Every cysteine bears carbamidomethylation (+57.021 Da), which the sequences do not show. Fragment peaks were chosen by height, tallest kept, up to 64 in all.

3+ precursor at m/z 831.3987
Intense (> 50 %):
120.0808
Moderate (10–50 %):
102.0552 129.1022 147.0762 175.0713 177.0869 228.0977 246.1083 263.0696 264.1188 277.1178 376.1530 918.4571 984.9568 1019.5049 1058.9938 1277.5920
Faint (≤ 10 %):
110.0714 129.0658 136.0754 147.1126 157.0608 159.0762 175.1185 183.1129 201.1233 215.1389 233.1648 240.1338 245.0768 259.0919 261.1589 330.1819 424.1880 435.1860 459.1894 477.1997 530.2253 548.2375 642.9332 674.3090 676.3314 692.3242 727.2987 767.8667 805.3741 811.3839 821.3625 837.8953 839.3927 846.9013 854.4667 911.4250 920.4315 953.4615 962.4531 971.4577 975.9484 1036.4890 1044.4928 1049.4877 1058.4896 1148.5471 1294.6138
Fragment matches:
177.0869 → y2 +SA
264.1188 → y3 +S
263.0696 → b2 +M(ox)D
376.1530 → b3 +L
477.1997 → b4 +T
548.2375 → b5 +A
676.3314 → b6 +K
805.3741 → b7 +E
918.4571 → b8 +L
1019.5049 → b9 +T
1148.5471 → b10 +E
1277.5920 → b11 +E
767.8667 → b13^2 +KE
811.3839 → b14^2 +S
846.9013 → b15^2 +A
920.4315 → b16^2 +F
984.9568 → b17^2 +E
1058.4896 → b18^2 +F
159.0762 → y2-H2O
246.1083 → y3-H2O
459.1894 → b4-H2O
530.2253 → b5-H2O
837.8953 → b15-H2O^2
911.4250 → b16-H2O^2
975.9484 → b17-H2O^2
1049.4877 → b18-H2O^2
147.0762 → int SS-CO
157.0608 → int SS-H2O
175.0713 → int SS
183.1129 → int LS-H2O
201.1233 → int LS
215.1389 → int LT
233.1648 → int FL-CO
259.0919 → int EE
261.1589 → int FL
277.1178 → int FE
424.1880 → int FEF
435.1860 → int ESAF
102.0552 → imm E
120.0808 → imm F
1058.9938 → b18^2 iso1
Sequences that fit:
* M(ox)DLTAKELTEEKESAFEFLSSA 99%
Mods: oxidation on M1 | Formula: C108H170N24O41S | Error: +2.7 ppm | Matched intensity: 77% | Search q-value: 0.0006 | Species: Homo sapiens | Measured neutral mass: 2491.174 Da

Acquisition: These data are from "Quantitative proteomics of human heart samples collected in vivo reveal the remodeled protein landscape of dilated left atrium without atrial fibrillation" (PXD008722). Taxonomy: Homo sapiens. The sample: material: right atrium biopsy; clinical group: mitral valve regurgitation; fraction: 11. Cleavage enzyme: trypsin. Acquisition details: instrument Q Exactive, fragmentation HCD.